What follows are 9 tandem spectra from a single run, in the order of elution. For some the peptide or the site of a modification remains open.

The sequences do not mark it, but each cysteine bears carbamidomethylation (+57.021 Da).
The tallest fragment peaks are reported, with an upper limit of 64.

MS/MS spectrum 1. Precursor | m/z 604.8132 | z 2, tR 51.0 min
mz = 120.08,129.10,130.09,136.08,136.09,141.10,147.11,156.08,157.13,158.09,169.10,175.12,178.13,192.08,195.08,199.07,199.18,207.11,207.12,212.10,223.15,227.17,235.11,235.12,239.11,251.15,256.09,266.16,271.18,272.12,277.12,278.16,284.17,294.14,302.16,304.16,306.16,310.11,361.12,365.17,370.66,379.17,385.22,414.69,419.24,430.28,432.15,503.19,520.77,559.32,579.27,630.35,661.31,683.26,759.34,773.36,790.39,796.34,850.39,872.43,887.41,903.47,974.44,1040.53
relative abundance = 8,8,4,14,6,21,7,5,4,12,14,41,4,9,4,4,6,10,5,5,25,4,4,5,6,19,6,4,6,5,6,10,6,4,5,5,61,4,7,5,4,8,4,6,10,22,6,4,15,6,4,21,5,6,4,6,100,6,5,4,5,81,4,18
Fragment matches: y1 +R at 175.12; y4 +AAL at 430.28; y5 +E at 559.32; y6 +A at 630.35; y7 +C at 790.39; y8 +L at 903.47; y9 +H at 1040.53; y9²⁺ at 520.77; b2 +[Delta:H(2)C(2)]-AA at 169.10; b3 +H at 306.16; b4 +L at 419.24; b5 +C at 579.27; b8 +AEA at 850.39; y1-NH3 at 158.09; y2-NH3 at 271.18; y7-NH3 at 773.36; a2 at 141.10; a3 at 278.16; internal-HL-CO at 223.15; internal-HL at 251.15; internal-AEA at 272.12; internal-CAE at 361.12; internal-CAEA at 432.15
Peptide matches:
1. [Delta:H(2)C(2)]-AAHLCAEAALR (prob. 90%)
Precursor error: -1.1 ppm; Bonds covered: 8 of 10; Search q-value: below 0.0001; Taxon: Homo sapiens; Stretches of unproven order: A1-A2, A9-L10

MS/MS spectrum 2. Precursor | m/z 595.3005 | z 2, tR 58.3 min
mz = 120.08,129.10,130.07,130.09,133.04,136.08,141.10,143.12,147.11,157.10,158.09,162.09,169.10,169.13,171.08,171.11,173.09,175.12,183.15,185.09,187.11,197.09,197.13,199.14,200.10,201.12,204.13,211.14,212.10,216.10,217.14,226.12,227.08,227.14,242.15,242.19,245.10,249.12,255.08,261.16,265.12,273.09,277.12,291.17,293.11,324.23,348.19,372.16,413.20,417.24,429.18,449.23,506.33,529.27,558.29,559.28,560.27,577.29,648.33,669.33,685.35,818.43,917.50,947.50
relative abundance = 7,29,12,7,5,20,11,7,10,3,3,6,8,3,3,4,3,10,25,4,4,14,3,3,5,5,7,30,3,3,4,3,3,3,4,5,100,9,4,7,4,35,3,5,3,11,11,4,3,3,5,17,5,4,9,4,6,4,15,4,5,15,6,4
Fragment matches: y1 +K at 147.11; y2 +G at 204.13; y3 +S at 291.17; y4 +G at 348.19; y5 +T at 449.23; y6 +Q at 577.29; y7 +A at 648.33; y9 +GI at 818.43; y10 +V at 917.50; b2 +[Delta:H(2)C(2)]-DM at 273.09; b3 +V at 372.16; b4 +G at 429.18; y1-H2O at 129.10; y1-NH3 at 130.09; y2-NH3 at 187.11; y6-H2O at 559.28; y6-NH3 at 560.27; b2-H2O at 255.08; a2 at 245.10; internal-GI-CO at 143.12; internal-VG at 157.10; internal-GI at 171.11; internal-AQ at 200.10; internal-GIA at 242.15
Peptide matches:
1. [Delta:H(2)C(2)]-DMVGIAQTGSGK (prob. 85%)
Precursor error: +4.7 ppm; Bonds covered: 10 of 11; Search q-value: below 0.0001; Taxon: Homo sapiens; Stretches of unproven order: D1-M2

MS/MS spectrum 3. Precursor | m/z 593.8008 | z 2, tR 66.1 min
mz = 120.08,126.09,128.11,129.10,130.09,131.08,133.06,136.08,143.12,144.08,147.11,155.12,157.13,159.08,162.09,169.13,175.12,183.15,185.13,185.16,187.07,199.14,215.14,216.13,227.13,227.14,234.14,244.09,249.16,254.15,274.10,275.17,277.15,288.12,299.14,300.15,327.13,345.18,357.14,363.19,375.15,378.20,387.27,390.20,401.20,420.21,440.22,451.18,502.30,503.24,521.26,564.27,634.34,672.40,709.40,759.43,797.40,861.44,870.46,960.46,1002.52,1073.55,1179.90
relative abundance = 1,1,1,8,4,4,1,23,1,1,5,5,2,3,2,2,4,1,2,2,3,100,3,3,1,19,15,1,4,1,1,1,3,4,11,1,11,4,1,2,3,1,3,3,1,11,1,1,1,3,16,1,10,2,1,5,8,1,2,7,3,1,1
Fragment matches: y1 +K at 147.11; y2 +S at 234.14; y3 +E at 363.19; y4 +G at 420.21; y5 +T at 521.26; y6 +I at 634.34; y7 +Y at 797.40; y8 +Y at 960.46; y9 +I at 1073.55; b2 +[Delta:H(2)C(2)]-SI at 227.14; b3 +Y at 390.20; y1-H2O at 129.10; y1-NH3 at 130.09; y2-H2O at 216.13; y3-H2O at 345.18; y5-H2O at 503.24; a2 at 199.14; internal-TG-CO at 131.08; internal-TG at 159.08; internal-GE at 187.07; internal-IT at 215.14; internal-IY-CO at 249.16; internal-GES at 274.10; internal-IY at 277.15; internal-TGE at 288.12; internal-YY-CO at 299.14; internal-YY at 327.13; internal-TGES at 375.15; internal-YIT at 378.20; internal-ITGE at 401.20; internal-IYY at 440.22; imm(Y) at 136.08
Peptide matches:
1. [Delta:H(2)C(2)]-SIYYITGESK (prob. 85%)
Precursor error: -4.0 ppm; Bonds covered: 9 of 9; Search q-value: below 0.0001; Stretches of unproven order: none

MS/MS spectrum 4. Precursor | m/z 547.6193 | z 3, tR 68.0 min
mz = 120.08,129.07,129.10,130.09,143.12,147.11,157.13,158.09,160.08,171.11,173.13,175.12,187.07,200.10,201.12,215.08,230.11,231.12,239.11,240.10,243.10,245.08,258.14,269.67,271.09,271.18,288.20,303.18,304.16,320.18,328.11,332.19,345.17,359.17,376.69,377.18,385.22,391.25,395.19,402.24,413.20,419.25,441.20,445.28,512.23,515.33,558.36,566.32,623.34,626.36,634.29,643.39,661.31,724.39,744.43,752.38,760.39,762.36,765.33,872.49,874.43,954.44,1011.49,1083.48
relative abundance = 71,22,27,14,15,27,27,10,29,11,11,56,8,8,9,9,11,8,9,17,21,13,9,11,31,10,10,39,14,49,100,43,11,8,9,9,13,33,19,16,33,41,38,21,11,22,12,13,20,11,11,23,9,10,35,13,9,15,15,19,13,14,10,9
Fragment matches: y1 +K at 147.11; y3 +GQ at 332.19; y4 +I at 445.28; y5 +L at 558.36; b2 +[Delta:H(2)C(2)]-RH at 320.18; b3 +V at 419.25; b4 +F at 566.32; b5 +G at 623.34; b6 +E at 752.38; b6²⁺ at 376.69; b8 +SD at 954.44; b9 +E at 1083.48; y1-H2O at 129.10; y1-NH3 at 130.09; y2-NH3 at 258.14; b3-H2O²⁺ at 201.12; a3 at 391.25; a6 at 724.39; imm(F) at 120.08
Peptide matches:
1. [Delta:H(2)C(2)]-RHVFGESDELIGQK (prob. 85%)
Precursor error: +2.6 ppm; Bonds covered: 10 of 13; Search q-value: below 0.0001; Taxon: Homo sapiens; Stretches of unproven order: R1-H2, S7-D8, G12-Q13

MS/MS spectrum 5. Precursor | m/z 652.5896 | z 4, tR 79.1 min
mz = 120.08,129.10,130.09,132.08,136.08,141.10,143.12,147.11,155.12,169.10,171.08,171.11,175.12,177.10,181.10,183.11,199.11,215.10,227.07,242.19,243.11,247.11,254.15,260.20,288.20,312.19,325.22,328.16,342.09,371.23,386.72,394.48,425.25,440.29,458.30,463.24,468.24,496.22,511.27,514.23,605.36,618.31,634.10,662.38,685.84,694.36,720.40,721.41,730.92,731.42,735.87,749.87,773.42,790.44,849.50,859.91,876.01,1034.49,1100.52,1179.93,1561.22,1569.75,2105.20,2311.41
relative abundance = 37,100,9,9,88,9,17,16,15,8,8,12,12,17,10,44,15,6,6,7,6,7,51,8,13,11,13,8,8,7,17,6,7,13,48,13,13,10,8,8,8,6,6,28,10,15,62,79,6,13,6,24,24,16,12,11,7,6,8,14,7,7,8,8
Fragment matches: y1 +K at 147.11; y2 +I at 260.20; y4 +PT at 458.30; y5 +F at 605.36; y6 +G at 662.38; y7 +Q at 790.44; b2 +[Delta:H(2)C(2)]-VG at 183.11; b3 +A at 254.15; b5 +VD at 468.24; b14²⁺ at 685.84; b15²⁺ +Q at 749.87; b17²⁺ +YG at 859.91; y1-H2O at 129.10; y1-NH3 at 130.09; y2-H2O at 242.19; y4-H2O at 440.29; y7-NH3 at 773.42; y7-H2O²⁺ at 386.72; a2 at 155.12; internal-AV-CO at 143.12; internal-AV at 171.11; internal-PT-H2O at 181.10; internal-PT at 199.11; internal-VD at 215.10; internal-GGQ at 243.11; internal-PTI at 312.19; imm(F) at 120.08; imm(Y) at 136.08
Peptide matches:
1. [Delta:H(2)C(2)]-VGAVDADKHHSLGGQYGVQGFPTIK (prob. 90%)
Precursor error: +2.0 ppm; Bonds covered: 12 of 24; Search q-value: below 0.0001; Taxon: Homo sapiens; Stretches of unproven order: V1-G2, V4-D5, A6-G14, Y16-G17, P22-T23

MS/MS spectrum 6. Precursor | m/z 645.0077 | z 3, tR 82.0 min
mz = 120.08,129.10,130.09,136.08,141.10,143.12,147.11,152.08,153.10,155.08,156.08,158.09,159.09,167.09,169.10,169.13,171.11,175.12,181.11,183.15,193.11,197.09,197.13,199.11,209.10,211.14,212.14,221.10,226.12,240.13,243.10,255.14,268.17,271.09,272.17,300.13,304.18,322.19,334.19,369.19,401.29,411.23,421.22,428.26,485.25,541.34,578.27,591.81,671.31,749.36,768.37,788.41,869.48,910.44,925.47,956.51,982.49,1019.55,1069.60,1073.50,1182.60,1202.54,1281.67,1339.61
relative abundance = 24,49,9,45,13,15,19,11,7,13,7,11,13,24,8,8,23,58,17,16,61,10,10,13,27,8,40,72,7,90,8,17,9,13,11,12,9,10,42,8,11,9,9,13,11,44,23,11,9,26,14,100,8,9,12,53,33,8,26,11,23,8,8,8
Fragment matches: y1 +R at 175.12; y6 at 578.27; y8 +PI at 788.41; y9 +H at 925.47; y10 +G at 982.49; y12 +SL at 1182.60; y12²⁺ at 591.81; y13 +V at 1281.67; b2 +[Delta:H(2)C(2)]-VN at 240.13; y1-NH3 at 158.09; a2 at 212.14; internal-PIG at 268.17; internal-NGGA at 300.13
Peptide matches:
1. [Delta:H(2)C(2)]-VNINGGAVSLGHPIGMSGAR (prob. 40%)

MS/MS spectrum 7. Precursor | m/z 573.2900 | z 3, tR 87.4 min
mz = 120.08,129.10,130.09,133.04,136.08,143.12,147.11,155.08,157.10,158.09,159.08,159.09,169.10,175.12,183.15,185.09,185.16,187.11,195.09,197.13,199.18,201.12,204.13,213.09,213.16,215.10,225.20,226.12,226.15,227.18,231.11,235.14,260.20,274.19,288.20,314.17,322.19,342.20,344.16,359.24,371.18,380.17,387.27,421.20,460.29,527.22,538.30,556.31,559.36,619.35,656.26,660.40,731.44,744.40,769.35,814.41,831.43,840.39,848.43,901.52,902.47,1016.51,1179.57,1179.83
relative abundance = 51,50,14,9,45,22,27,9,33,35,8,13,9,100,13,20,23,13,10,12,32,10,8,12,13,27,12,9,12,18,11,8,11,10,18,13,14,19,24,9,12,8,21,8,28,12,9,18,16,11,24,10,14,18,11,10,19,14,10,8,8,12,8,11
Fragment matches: y1 +R at 175.12; y2 +L at 288.20; y3 +A at 359.24; y4 +T at 460.29; y5 +V at 559.36; y6 +T at 660.40; y7 +A at 731.44; b4 at 527.22; b5 +E at 656.26; b6 +I at 769.35; b7 +A at 840.39; y1-NH3 at 158.09; b3-H2O at 380.17; internal-EIA at 314.17; imm(F) at 120.08
Peptide matches:
1. [Delta:H(2)C(2)]-FSHEEIAM[Oxidation]ATVTALR (prob. 85%)
Precursor error: -1.4 ppm; Bonds covered: 11 of 14; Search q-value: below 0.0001; Taxon: Homo sapiens; Stretches of unproven order: F1-E4

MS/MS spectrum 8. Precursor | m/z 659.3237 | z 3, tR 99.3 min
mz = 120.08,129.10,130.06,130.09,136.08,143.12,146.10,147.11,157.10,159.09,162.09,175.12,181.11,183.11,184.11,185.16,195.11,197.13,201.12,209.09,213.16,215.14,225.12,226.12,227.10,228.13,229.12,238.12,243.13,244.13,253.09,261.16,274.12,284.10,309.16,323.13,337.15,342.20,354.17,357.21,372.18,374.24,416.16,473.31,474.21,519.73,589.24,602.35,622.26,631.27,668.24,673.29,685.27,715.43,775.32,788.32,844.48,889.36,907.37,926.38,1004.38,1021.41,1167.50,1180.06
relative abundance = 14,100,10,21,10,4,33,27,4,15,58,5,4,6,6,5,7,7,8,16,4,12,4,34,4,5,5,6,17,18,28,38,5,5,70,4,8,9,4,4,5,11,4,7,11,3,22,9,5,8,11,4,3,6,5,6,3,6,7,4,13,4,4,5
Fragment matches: y1 +K at 147.11; y2 +N at 261.16; y3 +L at 374.24; y4 +V at 473.31; y5 +E at 602.35; y6 +I at 715.43; y7 +E at 844.48; b2 +[Delta:H(2)C(2)]-FY at 337.15; b3 +H at 474.21; b4 +D at 589.24; b5 +W at 775.32; b6 +N at 889.36; b7 +D at 1004.38; b9²⁺ +KE at 631.27; y1-H2O at 129.10; y1-NH3 at 130.09; y2-NH3 at 244.13; y3-NH3 at 357.21; b9-H2O²⁺ at 622.26; a1 at 146.10; a2 at 309.16; internal-VL-CO at 185.16; internal-EV-CO at 201.12; internal-VL at 213.16; internal-EI-CO at 215.14; internal-EI-H2O at 225.12; internal-LN at 228.13; internal-EV at 229.12; internal-EI at 243.13; internal-HD at 253.09; internal-IEV at 342.20; internal-EIE-H2O at 354.17; internal-EIE at 372.18; internal-YHD at 416.16; imm(F) at 120.08; imm(Y) at 136.08; imm(W) at 159.09
Peptide matches:
1. [Delta:H(2)C(2)]-FYHDWNDKEIEVLNK (prob. 85%)
Precursor error: +0.9 ppm; Bonds covered: 13 of 14; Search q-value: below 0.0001; Taxon: Homo sapiens; Stretches of unproven order: F1-Y2

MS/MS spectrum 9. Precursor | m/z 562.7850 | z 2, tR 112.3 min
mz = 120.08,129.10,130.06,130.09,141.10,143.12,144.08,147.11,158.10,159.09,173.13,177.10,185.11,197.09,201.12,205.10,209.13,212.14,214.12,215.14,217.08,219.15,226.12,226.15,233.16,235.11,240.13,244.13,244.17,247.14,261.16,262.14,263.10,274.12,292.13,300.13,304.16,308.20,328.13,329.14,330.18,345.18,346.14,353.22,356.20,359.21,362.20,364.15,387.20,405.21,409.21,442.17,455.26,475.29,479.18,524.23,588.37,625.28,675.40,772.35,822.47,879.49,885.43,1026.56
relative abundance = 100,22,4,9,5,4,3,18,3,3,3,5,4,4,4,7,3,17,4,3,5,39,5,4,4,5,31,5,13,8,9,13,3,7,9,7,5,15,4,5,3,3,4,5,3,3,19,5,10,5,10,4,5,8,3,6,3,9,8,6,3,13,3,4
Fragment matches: y1 +K at 147.11; y2 +D at 262.14; y3 +F at 409.21; y4 +D at 524.23; y5 +T at 625.28; y6 +F at 772.35; y7 +L at 885.43; b2 +[Delta:H(2)C(2)]-VN at 240.13; b3 +L at 353.22; y1-H2O at 129.10; y1-NH3 at 130.09; y2-H2O at 244.13; a2 at 212.14; internal-TD at 217.08; internal-DF-CO at 235.11; internal-DF at 263.10; internal-FTD-H2O at 346.14; internal-FTD at 364.15; internal-TDFD at 479.18; imm(F) at 120.08
Peptide matches:
1. [Delta:H(2)C(2)]-VNLFTDFDK (prob. 90%)
Precursor error: +0.4 ppm; Bonds covered: 7 of 8; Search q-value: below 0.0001; Taxon: Homo sapiens; Stretches of unproven order: V1-N2

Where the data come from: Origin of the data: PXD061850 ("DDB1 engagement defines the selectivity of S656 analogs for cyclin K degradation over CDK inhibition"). The biological material was derived from Homo sapiens. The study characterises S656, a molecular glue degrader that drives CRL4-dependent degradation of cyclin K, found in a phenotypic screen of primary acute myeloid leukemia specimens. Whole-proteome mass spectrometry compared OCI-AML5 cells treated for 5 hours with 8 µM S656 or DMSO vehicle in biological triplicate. Sample conditions: strain: OCI-AML5; material: cells. The proteins were cleaved with trypsin. Mass spectrometer Q Exactive HF, fragmentation HCD.